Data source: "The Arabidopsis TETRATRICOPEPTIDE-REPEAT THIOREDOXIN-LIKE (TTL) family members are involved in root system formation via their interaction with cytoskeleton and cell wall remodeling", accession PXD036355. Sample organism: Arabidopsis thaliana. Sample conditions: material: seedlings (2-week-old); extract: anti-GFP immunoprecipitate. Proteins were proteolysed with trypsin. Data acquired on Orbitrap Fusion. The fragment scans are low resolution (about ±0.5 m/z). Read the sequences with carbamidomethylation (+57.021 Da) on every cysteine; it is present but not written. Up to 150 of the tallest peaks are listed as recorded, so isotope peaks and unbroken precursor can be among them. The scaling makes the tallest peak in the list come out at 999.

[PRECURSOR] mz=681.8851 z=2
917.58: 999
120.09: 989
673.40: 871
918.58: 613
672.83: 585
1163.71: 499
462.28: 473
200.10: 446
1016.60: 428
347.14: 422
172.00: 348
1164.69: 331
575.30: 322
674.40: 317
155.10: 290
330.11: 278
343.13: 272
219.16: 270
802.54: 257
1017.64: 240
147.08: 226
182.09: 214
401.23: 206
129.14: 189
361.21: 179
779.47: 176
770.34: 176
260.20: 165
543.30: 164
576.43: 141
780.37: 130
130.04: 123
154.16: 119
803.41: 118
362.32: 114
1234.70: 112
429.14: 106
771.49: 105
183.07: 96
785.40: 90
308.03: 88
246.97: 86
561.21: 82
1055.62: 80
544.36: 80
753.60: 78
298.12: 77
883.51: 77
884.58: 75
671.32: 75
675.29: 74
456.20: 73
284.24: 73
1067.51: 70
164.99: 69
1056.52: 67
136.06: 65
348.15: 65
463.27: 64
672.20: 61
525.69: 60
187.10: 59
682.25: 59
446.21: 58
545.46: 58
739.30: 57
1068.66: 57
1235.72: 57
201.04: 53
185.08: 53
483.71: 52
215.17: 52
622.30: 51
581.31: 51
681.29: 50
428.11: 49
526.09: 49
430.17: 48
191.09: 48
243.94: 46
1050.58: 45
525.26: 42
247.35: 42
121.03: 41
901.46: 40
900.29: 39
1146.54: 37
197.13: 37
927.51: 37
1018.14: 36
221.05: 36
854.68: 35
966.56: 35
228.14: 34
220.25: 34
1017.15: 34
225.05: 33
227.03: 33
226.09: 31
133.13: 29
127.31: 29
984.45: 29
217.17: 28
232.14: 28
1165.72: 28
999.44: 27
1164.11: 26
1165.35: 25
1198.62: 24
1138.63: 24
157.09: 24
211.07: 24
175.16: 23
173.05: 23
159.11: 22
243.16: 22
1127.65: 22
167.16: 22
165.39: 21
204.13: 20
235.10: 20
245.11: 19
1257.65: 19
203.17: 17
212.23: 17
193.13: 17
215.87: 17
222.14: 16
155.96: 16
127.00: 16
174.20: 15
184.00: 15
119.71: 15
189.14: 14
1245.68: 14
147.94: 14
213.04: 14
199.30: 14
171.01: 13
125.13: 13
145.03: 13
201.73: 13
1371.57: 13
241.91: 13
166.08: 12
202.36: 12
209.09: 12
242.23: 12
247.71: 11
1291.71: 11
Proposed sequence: QAFVDQVITTIK
Match confidence: 0.99
Other contenders: -
Formula: C62H103N15O19; Calculated monoisotopic mass: 1361.7555 Da; Bonds covered: 11 of 11; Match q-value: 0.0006
Ion assignments: 120.09 [immonium F] | 129.14 [y1-H2O] | 147.08 [y1] | 172.00 [a2] | 182.09 [b2-H2O] | 200.10 [b2] | 243.16 [y2-NH3] | 260.20 [y2] | 330.11 [b3-NH3] | 343.13 [y3-H2O] | 347.14 [b3] | 361.21 [y3] | 429.14 [b4-NH3] | 446.21 [b4] | 462.28 [y4] | 463.27 [y4+i] | 543.30 [b5-H2O] | 544.36 [b5-H2O+i] | 561.21 [b5] | 575.30 [y5] | 576.43 [y5+i] | 671.32 [b6-H2O] | 672.83 [precursor-H2O²⁺] | 674.40 [y6] | 675.29 [y6+i] | 770.34 [b7-H2O] | 771.49 [b7-H2O+i] | 785.40 [y7-NH3] | 802.54 [y7] | 803.41 [y7+i] | 883.51 [b8-H2O] | 901.46 [b8] | 917.58 [y8] | 918.58 [y8+i] | 984.45 [b9-H2O] | 1016.60 [y9] | 1163.71 [y10] | 1198.62 [b11-H2O] | 1234.70 [y11] | 1235.72 [y11+i]